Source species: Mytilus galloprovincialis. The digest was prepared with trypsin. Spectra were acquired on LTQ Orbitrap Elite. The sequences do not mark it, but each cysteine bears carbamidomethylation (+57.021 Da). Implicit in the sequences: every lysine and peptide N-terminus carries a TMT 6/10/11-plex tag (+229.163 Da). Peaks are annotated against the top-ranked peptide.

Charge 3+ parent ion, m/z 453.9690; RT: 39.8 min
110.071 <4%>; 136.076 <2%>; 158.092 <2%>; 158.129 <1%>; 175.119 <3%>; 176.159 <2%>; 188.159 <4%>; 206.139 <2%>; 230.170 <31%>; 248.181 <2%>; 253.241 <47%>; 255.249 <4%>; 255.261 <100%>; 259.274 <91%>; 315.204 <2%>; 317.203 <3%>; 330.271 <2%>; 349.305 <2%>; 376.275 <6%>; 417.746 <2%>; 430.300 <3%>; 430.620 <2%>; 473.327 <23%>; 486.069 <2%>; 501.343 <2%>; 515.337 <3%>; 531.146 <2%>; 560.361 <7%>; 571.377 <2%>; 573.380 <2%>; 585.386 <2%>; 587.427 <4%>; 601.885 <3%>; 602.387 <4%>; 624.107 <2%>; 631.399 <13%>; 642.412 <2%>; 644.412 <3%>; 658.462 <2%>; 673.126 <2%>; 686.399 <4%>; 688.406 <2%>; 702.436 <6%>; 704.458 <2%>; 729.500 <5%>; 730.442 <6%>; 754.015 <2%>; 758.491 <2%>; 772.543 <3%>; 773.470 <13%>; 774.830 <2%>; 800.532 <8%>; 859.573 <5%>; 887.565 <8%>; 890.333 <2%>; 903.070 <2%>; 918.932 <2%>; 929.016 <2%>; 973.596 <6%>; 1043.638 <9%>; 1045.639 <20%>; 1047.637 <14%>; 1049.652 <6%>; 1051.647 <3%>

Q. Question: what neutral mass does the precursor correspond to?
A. Evaluating 3 × (m/z − 1.00728) gives 1358.885 Da.

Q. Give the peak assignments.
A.
376.275,y1+ +K
473.327,y2+ +P
560.361,y3+ +S
631.399,y4+ +A
702.436,y5+ +A
773.470,y6+ +A
587.427,b1+ +K
658.462,b2+ +A
729.500,b3+ +A
800.532,b4+ +A
887.565,b5+ +S
772.543,a4+
859.573,a5+
230.170,tag ion

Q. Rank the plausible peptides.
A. KAAASPK (secure, 99%)

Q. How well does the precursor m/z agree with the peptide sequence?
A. The mass error is -0.2 ppm, as the calculated m/z is 453.9691.